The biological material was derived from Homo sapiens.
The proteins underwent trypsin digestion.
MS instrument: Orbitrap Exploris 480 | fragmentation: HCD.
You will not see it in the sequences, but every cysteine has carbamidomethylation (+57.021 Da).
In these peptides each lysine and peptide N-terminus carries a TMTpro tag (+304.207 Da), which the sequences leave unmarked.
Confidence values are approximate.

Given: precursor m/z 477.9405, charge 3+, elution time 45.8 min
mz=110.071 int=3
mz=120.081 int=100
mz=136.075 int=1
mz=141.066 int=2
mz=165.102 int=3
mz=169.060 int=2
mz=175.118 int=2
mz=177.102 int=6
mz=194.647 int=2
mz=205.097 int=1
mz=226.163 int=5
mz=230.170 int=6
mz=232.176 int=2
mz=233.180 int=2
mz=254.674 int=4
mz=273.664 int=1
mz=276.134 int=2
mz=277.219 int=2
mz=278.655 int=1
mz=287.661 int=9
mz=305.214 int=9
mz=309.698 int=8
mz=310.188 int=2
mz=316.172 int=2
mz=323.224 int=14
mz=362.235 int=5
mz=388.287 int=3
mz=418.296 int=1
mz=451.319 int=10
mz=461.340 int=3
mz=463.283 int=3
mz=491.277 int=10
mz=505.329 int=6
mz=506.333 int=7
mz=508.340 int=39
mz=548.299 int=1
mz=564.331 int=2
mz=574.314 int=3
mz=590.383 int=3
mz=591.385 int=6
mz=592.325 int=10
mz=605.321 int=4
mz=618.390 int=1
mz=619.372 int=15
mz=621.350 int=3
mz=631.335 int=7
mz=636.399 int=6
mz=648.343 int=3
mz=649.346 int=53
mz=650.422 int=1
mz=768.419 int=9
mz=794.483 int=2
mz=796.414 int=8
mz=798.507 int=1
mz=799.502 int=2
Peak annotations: 120.081 imm(F) | 177.102 int GF-CO | 205.097 int GF | 226.163 y1(2+) | 254.674 y2(2+) | 276.134 int FQ | 305.214 cleaved tag | 310.188 y3-NH3(2+) | 362.235 b1 | 451.319 y1 | 463.283 a2 | 491.277 b2 | 508.340 y2 | 564.331 a3 | 574.314 b3-H2O | 592.325 b3 | 618.390 y3-H2O | 619.372 y3-NH3 | 621.350 a4 | 631.335 b4-H2O | 636.399 y3 | 649.346 b4 | 768.419 a5 | 796.414 b5
Top candidate: GETGFQGK
Confidence in the match: 99%
Calculated mass: 1430.8015 Da; Precursor mass error: -1.3 ppm; Explained intensity: 75%